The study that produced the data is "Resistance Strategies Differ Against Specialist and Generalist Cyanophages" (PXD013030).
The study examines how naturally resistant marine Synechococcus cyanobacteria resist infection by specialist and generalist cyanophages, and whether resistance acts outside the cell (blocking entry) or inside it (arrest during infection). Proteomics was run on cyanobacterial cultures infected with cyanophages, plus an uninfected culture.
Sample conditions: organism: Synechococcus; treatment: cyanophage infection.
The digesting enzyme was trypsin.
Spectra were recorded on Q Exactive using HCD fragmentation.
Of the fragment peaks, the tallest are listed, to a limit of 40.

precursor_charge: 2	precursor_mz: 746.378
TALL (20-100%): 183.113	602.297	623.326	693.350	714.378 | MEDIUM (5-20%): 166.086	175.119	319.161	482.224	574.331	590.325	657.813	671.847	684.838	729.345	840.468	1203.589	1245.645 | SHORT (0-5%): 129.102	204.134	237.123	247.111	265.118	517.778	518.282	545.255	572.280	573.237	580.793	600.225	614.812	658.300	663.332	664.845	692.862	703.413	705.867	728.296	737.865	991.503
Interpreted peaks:
175.119 y1 +R
590.325 y5
703.413 y6 +L
840.468 y7 +H
517.778 y8++ +H(cam)
1245.645 y10 +PN
623.326 y10++
247.111 b2 +VM(ox)
614.812 y10-NH3++
183.113 b2-CH4SO
714.378 parent-CH4SO++
737.865 parent-NH3++
518.282 y8++ 13C
ID: VM(ox)PNH(cam)HLSQTVR (90%)
Elemental formula: C62H102N22O19S; Theoretical neutral mass: 1490.7412 Da; Share of listed intensity explained: 31%; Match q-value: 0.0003